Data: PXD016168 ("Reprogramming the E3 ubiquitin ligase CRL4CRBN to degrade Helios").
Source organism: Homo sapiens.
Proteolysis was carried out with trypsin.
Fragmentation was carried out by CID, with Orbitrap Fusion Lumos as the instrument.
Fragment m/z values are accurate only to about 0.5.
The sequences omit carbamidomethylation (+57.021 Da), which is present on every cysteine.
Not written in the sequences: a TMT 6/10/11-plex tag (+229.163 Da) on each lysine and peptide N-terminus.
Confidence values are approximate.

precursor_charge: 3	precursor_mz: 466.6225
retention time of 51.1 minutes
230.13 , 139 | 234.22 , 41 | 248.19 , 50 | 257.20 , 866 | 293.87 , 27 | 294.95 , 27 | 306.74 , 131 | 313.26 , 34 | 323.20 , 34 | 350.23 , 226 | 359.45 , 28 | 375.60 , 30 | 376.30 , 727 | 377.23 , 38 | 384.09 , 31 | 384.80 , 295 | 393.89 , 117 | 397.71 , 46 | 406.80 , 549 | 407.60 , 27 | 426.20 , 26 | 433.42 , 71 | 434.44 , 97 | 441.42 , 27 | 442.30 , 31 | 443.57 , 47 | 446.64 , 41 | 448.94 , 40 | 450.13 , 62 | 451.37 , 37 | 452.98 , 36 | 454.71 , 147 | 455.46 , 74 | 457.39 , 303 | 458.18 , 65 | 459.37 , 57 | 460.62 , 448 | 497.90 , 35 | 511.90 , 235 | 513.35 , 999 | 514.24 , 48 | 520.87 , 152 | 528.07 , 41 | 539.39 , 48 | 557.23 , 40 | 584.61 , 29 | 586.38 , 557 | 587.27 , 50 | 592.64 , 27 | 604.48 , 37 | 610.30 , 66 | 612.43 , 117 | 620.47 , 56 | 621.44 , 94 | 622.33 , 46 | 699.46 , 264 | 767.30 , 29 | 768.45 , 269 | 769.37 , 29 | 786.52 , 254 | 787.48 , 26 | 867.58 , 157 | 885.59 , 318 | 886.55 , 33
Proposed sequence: NIEISVHK
Estimated probability: 0.98
PTMs: only the fixed ones | Chemical formula: C57[13C]8H110N14[15N]2O17 | Mass error: +0.9 ppm | Bonds covered: 5 of 7 | Protein's organism: Homo sapiens
Fragment matches:
ion	m/z
y1	376.30
y2	513.35
y2++	257.20
y3	612.43
y3++	306.74
y5++	406.80
b2	457.39
b3	586.38
b5	786.52
b5++	393.89
b6	885.59
b7++	511.90
b5-H2O	768.45
b5-H2O++	384.80
b6-H2O	867.58
b6-H2O++	434.44
y4++ or b4++	350.23
y4 or b4	699.46
parent-H2O+++	460.62
y1 isotope	377.23
y2 isotope	514.24
b3 isotope	587.27
b5-H2O isotope	769.37
b5 isotope	787.48
b6 isotope	886.55